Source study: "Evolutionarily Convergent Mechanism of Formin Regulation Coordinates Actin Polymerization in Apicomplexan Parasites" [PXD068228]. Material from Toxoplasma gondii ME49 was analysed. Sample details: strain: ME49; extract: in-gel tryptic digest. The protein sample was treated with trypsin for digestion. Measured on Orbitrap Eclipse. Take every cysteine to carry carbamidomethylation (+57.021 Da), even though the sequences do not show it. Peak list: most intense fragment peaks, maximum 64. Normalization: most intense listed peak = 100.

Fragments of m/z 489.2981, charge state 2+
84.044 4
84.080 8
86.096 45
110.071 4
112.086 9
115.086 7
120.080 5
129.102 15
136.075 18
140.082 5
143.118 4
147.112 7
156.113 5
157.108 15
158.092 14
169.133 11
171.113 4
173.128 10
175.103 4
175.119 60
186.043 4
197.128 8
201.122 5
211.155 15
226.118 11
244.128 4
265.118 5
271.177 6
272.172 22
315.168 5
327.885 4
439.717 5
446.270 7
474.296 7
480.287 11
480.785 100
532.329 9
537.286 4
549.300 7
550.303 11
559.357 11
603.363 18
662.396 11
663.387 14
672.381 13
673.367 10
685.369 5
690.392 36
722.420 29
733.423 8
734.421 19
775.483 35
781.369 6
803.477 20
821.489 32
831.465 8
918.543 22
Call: RVYLASIR
Confidence: near certain
Also possible: none in contention
Molecular formula: C44H76N14O11 | Monoisotopic mass: 976.5818 Da | Precursor mass error: -0.2 ppm | Explained intensity: 64% | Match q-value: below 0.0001 | Source protein: Nuclease and tudor domain-containing protein (SND1, A0A125YS68) | Protein positions: 358-365 | Organism: Toxoplasma gondii | Observed mass: 976.582 Da
What each peak is: y1+ 175.119, y4+ 446.270, y5+ 559.357, y6+ 722.420, y7+ 821.489, b4+ 532.329, b5+ 603.363, b6+ 690.392, b7+ 803.477, y1-H2O+ 157.108, y1-NH3+ 158.092, y2-NH3+ 271.177, b6-H2O+ 672.381, b6-NH3+ 673.367, a6+ 662.396, a7+ 775.483, precursor-NH3++ 480.785, SI-CO internal 173.128, SI internal 201.122, imm. L/I 86.096, imm. R-NH3 112.086, imm. Y 136.075
Probable second peptide in the scan: GSVALSTSVR (2+, m/z 488.77): b3+ 244.128, b4+ 315.168, y5+ 549.300, y7+ 733.423